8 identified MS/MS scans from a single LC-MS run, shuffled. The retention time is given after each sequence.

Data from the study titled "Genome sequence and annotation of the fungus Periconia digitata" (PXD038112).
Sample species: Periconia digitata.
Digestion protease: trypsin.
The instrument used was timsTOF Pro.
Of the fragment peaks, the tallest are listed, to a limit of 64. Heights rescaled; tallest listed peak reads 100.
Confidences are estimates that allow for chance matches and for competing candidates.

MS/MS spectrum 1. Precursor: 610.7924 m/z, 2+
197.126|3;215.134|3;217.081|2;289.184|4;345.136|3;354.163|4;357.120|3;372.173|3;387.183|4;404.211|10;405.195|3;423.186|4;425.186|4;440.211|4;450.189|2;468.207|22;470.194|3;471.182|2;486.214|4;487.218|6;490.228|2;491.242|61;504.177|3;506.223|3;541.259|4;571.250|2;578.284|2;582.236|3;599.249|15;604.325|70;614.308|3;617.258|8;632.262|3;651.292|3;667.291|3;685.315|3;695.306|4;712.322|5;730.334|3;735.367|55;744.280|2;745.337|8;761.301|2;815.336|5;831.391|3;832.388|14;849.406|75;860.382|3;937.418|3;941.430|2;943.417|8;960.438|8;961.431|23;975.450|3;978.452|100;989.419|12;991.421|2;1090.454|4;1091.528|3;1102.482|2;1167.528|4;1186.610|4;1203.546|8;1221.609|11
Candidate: EIENMISDAAK - 99%
Marked peaks: 215.13 = a_2; 289.18 = y_3; 345.14 = internal-SDAA; 354.16 = b_3-18; 372.17 = b_3; 387.18 = y_4-17; 404.21 = y_4; 468.21 = b_4-18; 486.21 = b_4; 491.24 = y_5; 599.25 = b_5-18; 604.33 = y_6; 617.26 = b_5; 712.32 = b_6-18; 730.33 = b_6; 735.37 = y_7; 831.39 = y_8-18; 832.39 = y_8-17; 849.41 = y_8; 960.44 = y_9-18; 961.43 = y_9-17; 978.45 = y_9; 1091.53 = y_10
RT: 23.7 min

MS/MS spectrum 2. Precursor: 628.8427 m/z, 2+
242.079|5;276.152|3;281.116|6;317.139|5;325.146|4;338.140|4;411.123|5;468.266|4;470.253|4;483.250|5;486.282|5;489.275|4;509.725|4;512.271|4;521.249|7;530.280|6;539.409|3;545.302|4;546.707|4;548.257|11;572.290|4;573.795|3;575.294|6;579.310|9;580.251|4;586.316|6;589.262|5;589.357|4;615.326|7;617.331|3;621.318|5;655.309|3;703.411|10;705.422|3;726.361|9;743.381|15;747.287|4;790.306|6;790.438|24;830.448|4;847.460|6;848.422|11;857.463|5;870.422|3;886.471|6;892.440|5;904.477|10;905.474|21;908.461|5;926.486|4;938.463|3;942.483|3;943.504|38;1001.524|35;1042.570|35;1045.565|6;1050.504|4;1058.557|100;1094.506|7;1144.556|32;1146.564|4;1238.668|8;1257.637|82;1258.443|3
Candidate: VVGPGGSTINSIR - 99%
Marked peaks: 489.28 = y_4; 579.31 = y_12^2; 703.41 = y_6; 790.44 = y_7; 830.45 = y_8-17; 847.46 = y_8; 886.47 = y_9-18; 904.48 = y_9; 1001.52 = y_10; 1058.56 = y_11
RT: 18.3 min

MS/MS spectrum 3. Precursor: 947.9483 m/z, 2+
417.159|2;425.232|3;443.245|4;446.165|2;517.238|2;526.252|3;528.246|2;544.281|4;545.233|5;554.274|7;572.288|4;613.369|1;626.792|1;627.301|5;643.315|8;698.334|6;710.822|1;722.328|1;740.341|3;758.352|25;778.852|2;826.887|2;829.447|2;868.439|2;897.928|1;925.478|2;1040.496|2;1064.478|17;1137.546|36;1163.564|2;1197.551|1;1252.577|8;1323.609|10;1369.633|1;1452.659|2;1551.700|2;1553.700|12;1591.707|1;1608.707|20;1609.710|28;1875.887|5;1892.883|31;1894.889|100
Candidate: ELVTEADPN(+0.98)GGIATYSTR - 99%
Marked peaks: 417.16 = internal-TEAD; 425.23 = b_4-18; 443.25 = b_4; 526.25 = y_4; 554.27 = b_5-18; 572.29 = b_5; 626.79 = y_12^2; 627.30 = y_5; 643.32 = b_6; 698.33 = y_6; 740.34 = b_7-18; 758.35 = b_7; 826.89 = y_16^2; 868.44 = y_8; 925.48 = y_9; 1040.50 = y_10; 1137.55 = y_11; 1197.55 = b_12; 1252.58 = y_12; 1323.61 = y_13; 1369.63 = b_14; 1452.66 = y_14; 1553.70 = y_15; 1894.89 = p
RT: 27.4 min

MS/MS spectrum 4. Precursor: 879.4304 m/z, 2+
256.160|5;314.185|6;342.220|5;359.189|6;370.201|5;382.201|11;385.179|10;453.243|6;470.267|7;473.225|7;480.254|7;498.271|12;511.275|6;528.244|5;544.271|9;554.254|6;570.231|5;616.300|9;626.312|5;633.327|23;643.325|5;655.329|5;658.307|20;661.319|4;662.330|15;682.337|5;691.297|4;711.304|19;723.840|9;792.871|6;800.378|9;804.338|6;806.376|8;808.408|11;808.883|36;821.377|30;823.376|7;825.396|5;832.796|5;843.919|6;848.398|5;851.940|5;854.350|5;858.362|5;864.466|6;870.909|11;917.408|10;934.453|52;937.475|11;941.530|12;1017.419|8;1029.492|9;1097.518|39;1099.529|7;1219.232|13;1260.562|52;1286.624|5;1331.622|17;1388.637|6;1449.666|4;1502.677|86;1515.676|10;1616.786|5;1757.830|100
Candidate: AALGGGAYYLYNAGGDPK - 99%
Marked peaks: 256.16 = b_3; 359.19 = y_3; 370.20 = b_5; 470.27 = a_7; 473.23 = y_5; 480.25 = b_7-18; 498.27 = b_7; 544.27 = y_6; 554.25 = internal-YLYN; 633.33 = a_8; 643.33 = b_8-18; 658.31 = y_7; 661.32 = b_8; 804.34 = y_8-17; 806.38 = b_9-18; 821.38 = y_8; 843.92 = y_17^2; 870.91 = p-17^2; 934.45 = y_9; 937.48 = b_10; 1097.52 = y_10; 1260.56 = y_11; 1331.62 = y_12; 1388.64 = y_13; 1502.68 = y_15; 1757.83 = p
RT: 28.4 min

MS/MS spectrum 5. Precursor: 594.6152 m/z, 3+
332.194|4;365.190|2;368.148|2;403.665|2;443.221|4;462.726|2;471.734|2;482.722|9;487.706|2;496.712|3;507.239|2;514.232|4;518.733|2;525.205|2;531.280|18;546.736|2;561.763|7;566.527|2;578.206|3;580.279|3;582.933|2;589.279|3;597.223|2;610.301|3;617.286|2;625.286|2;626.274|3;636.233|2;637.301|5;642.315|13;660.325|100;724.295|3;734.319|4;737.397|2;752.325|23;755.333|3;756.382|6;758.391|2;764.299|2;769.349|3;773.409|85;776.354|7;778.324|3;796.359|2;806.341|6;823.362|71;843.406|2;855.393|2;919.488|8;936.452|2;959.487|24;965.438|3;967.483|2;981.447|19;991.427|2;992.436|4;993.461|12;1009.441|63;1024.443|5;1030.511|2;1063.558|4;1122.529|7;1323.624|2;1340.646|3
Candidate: VQHTNGDAWLEAQGQK - 99%
Marked peaks: 332.19 = y_3; 365.19 = b_3; 443.22 = y_4-17; 471.73 = y_8-17^2; 496.71 = b_9-17^2; 531.28 = y_5; 561.76 = b_10^2; 580.28 = b_5; 617.29 = b_11-18^2; 637.30 = b_6; 642.32 = y_6-18; 660.33 = y_6; 734.32 = b_7-18; 752.33 = b_7; 756.38 = y_7-17; 769.35 = y_14-17^2; 773.41 = y_7; 806.34 = b_8-17; 823.36 = b_8; 959.49 = y_8; 981.45 = a_9; 991.43 = b_9-18; 1009.44 = b_9; 1122.53 = b_10
RT: 14.0 min

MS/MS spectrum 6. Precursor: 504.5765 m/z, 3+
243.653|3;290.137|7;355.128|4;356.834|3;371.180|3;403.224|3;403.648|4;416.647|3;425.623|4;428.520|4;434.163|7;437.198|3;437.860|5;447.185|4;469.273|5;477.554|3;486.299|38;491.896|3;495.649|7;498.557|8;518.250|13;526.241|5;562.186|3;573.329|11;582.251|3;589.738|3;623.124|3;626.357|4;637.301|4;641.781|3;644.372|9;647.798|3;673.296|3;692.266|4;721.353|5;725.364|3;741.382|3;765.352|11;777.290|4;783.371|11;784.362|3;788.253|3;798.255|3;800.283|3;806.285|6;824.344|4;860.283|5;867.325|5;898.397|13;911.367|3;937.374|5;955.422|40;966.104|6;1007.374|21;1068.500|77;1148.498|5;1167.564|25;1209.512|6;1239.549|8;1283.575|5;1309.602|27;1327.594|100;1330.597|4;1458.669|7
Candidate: AIC(+57.02)VLGDQHDIDR - 99%
Marked peaks: 403.22 = y_3; 518.25 = y_4; 526.24 = y_9-17^2; 637.30 = y_5-18; 765.35 = y_6-18; 783.37 = y_6; 898.40 = y_7; 955.42 = y_8; 1068.50 = y_9; 1167.56 = y_10; 1309.60 = y_11-18; 1327.59 = y_11
RT: 19.9 min

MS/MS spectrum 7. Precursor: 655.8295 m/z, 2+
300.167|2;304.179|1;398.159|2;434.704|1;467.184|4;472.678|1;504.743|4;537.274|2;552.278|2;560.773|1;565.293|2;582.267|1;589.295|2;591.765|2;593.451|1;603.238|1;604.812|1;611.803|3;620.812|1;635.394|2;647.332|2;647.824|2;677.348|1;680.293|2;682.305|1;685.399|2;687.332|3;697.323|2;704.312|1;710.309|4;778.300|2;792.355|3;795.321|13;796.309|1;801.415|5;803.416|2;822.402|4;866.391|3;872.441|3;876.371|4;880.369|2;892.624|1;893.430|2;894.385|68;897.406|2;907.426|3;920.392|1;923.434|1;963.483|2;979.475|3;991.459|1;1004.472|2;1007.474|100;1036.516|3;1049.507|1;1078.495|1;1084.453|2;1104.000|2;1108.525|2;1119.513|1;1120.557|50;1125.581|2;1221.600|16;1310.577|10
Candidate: NAIEHDDVLITA - 99%
Marked peaks: 398.16 = b_7^2; 467.18 = internal-HDDV; 560.77 = b_10^2; 680.29 = b_6; 778.30 = b_7-17; 795.32 = b_7; 866.39 = a_8; 876.37 = b_8-18; 894.39 = b_8; 979.48 = a_9; 1007.47 = b_9; 1120.56 = b_10; 1125.58 = y_10; 1221.60 = b_11
RT: 27.1 min

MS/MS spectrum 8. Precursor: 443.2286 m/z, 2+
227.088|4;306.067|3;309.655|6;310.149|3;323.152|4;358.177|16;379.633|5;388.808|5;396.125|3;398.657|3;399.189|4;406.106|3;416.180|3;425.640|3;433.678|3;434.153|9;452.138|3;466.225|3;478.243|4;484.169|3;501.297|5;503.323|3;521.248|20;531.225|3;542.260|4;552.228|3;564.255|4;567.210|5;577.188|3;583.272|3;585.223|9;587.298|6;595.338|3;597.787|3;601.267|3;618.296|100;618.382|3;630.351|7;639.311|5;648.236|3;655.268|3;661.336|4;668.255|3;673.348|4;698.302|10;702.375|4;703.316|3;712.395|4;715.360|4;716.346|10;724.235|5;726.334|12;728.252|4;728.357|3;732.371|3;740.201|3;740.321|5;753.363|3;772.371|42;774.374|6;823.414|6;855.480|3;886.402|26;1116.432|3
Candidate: IGPPGSAMR - 95%
Marked peaks: 309.66 = y_6^2; 358.18 = y_7^2; 521.25 = y_5; 601.27 = y_6-17; 618.30 = y_6; 715.36 = y_7; 772.37 = y_8
RT: 12.6 min